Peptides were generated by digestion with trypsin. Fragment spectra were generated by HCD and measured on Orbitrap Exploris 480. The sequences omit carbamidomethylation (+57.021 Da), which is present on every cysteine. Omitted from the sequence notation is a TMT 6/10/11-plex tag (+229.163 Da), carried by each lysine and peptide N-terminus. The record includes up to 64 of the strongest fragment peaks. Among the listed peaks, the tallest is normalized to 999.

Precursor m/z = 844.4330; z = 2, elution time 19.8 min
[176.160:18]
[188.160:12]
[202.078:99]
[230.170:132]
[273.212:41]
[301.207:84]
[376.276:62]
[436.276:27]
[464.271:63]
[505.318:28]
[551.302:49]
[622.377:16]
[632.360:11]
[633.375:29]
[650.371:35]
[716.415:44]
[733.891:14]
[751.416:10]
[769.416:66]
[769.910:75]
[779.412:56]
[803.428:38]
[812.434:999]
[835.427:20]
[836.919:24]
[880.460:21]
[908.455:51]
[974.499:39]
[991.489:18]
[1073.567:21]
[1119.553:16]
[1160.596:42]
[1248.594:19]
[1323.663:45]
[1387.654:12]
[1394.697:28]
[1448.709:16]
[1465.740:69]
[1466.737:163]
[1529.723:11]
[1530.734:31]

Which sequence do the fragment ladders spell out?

Converting the precursor at m/z 844.4330 (2+) to neutral mass gives 1686.851 Da.

y fragments, read from the C-terminus, starting with one water and one proton (19.018):
y1 376.276: +357.258 = K(+229.16)
y2 505.318: +129.042 = E
y3 633.375: +128.057 = Q
y? 1387.654: +754.279 = a gap of unknown composition
Going from the last y ion to the whole peptide (MH+): 300.20 = A with the terminal +229.16

Take a proton (1.007) as the start and read the b series from the N-terminus:
b1 301.207: +300.200 = A with the terminal +229.16
b2 464.271: +163.064 = Y
b3 551.302: +87.031 = S
b4 650.371: +99.069 = V
b5 779.412: +129.041 = E
b6 908.455: +129.043 = E

The complement of y 633.375 lies 147.04 from b 908.455: M(+15.99)

The spectrum is assigned to AYSVEEM[Oxidation]QEK, calculated mass 1686.854 Da.

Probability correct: 0.99
Peak identities:
376.276 y1
505.318 y2
633.375 y3
1387.654 y9
301.207 b1
464.271 b2
551.302 b3
650.371 b4
779.412 b5
908.455 b6
716.415 y4-64
974.499 y6-64
1073.567 y7-64
1119.553 y7-18
1160.596 y8-64
1323.663 y9-64
632.360 b4-18
991.489 b7-64
1248.594 b9-64
273.212 a1
436.276 a2
622.377 a4
751.416 a5
880.460 a6
812.434 precursor-64^2
835.427 precursor-18^2
230.170 whole tag